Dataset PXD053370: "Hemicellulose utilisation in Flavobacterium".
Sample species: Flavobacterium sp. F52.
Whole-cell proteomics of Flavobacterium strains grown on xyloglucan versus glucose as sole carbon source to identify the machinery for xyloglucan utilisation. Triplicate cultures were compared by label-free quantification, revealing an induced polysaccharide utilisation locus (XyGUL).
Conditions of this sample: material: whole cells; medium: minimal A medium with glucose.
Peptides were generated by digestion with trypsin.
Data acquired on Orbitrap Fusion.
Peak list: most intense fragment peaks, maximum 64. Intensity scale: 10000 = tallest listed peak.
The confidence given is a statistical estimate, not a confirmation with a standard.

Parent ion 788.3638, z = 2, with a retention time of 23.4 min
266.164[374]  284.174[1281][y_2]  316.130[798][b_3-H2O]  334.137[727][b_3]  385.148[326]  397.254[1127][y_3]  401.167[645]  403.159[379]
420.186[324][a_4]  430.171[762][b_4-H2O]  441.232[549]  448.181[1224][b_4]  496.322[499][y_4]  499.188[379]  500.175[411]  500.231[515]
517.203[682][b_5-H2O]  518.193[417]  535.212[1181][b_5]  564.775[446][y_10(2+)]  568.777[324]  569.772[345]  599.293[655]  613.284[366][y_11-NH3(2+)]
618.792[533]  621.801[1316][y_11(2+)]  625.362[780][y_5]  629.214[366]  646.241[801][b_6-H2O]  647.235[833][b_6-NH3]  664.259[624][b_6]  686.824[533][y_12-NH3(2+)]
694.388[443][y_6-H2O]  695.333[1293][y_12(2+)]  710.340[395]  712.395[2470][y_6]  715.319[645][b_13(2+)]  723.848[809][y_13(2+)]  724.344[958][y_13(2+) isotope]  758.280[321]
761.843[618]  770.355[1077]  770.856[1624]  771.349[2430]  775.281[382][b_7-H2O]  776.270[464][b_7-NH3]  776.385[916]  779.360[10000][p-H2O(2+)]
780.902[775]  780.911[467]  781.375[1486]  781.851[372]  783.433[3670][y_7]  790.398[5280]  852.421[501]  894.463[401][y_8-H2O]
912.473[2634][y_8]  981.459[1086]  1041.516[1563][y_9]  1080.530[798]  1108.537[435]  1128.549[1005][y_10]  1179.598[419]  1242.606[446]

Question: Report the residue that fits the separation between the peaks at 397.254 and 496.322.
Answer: Taking the difference yields 99.068, in agreement with valine (V), residue mass 99.068.

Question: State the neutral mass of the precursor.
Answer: Computed: 1574.713 Da. Method: (m/z − 1.00728) × 2.

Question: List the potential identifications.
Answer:
1) EGFNSEEASEVIHK: 0.99

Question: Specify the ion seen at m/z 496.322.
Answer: Ion y_4 is the peak at m/z 496.322: the last 4 residues (VIHK), charge 1+.